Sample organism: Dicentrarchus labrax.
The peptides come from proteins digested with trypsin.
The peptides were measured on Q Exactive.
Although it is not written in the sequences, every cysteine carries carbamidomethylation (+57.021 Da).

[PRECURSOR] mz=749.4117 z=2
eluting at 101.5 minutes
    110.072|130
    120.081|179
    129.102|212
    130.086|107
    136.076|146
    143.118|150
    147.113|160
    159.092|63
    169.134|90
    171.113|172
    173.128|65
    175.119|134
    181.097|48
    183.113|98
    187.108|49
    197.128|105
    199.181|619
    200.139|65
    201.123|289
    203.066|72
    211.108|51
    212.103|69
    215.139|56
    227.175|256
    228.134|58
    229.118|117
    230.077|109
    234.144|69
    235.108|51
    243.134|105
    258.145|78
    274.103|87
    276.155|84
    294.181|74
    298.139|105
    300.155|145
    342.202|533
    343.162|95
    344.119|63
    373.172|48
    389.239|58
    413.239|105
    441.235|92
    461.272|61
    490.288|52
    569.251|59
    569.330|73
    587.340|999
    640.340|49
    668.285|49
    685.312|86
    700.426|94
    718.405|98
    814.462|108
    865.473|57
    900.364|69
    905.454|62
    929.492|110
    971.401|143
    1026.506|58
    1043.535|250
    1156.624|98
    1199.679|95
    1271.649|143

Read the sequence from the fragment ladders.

Precursor m/z 749.4117 at 2+ works out to 1496.809 Da neutral mass.

Reading the y ions from the C-terminus, with water plus a proton (19.018) as the start:
y1 147.113: +128.095 = K
y2 276.155: +129.042 = E
y3 389.239: +113.084 = L/I
y4 490.288: +101.049 = T
y5 587.340: +97.052 = P
y6 700.426: +113.086 = L/I
y7 814.462: +114.036 = N
y8 929.492: +115.030 = D
y9 1043.535: +114.043 = N
y10 1156.624: +113.089 = L/I
y11 1271.649: +115.025 = D
Going from the last y ion to the whole peptide (MH+): 226.17 = tentatively L/I + L/I

For the b series, read from the N-terminus and start from a proton (1.007):
b2 227.175: +226.168 = tentatively L/I + L/I
b3 342.202: +115.027 = D
b5 569.330: +227.128 = a gap (could be A + R, or L/I + N, or Q + V, in either order)

Reading, N- to C-terminus: [226.168]DLNDNLPTLEK (unresolved stretches are given as masses). I and L are not distinguished.

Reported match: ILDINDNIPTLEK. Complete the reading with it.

226.168 Da is IL, whose residues add up to 226.168.
Peptide mass: 1496.809 Da (calculated).

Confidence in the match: very high
Assignments: 587.34 y5; 199.18 a2; 342.20 b3; 201.12 internal-LD-CO; 227.18 b2; 1043.54 y9; 129.10 y1-H2O; 147.11 y1; 1271.65 y11; 229.12 internal-LD; 929.49 y8; 230.08 internal-ND; 814.46 y7; 130.09 y1-NH3; 197.13 internal-TL-H2O; 243.13 internal-LE; 1156.62 y10; 343.16 internal-DIN; 700.43 y6; 441.24 internal-PTLE; 276.16 y2; 258.15 y2-H2O; 569.33 b5; 200.14 internal-IN-CO; 344.12 internal-NDN; 389.24 y3; 228.13 internal-IN; 1026.51 y9-NH3; 215.14 internal-TL; 490.29 y4